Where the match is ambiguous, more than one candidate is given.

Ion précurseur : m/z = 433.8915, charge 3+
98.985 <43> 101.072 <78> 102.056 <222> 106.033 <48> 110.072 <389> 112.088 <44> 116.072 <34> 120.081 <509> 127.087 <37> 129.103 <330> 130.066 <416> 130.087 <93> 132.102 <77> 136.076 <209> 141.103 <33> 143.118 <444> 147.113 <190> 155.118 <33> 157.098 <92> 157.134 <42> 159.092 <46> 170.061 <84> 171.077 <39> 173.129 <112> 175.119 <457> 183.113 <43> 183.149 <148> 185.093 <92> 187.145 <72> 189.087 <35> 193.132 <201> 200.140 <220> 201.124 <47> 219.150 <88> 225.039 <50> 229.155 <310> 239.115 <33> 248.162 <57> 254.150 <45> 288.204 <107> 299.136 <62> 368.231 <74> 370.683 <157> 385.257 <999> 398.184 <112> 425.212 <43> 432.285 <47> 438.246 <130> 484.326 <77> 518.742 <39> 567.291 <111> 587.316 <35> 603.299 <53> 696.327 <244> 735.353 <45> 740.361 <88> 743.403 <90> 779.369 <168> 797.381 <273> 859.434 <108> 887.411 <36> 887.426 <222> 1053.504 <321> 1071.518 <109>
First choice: NLHTHHFPSPL - 0.98
Modified residues: none; Calculated monoisotopic mass: 1298.6520 Da; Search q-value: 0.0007; Source protein: Stromal cell-derived factor 2-like protein 1 (Sdf2l1, Q9ESP1); Location: 114-124; Measured neutral mass: 1298.653 Da
Peak annotations: 132.102 [y1] | 229.155 [y2] | 603.299 [b5] | 740.361 [b6] | 370.683 [b6^2+] | 887.426 [b7] | 1071.518 [b9] | 1053.504 [b9-H2O] | 200.140 [a2] | 859.434 [a7] | 110.072 [imm. H] | 120.081 [imm. F]

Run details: Source species: Mus musculus. Conditions of this sample: strain: NOD; material: pancreatic islets. Enzymatic digestion was performed using trypsin. The measurements were made on timsTOF. Where isotope peaks gave a fragment's charge, it was converted to its singly charged m/z.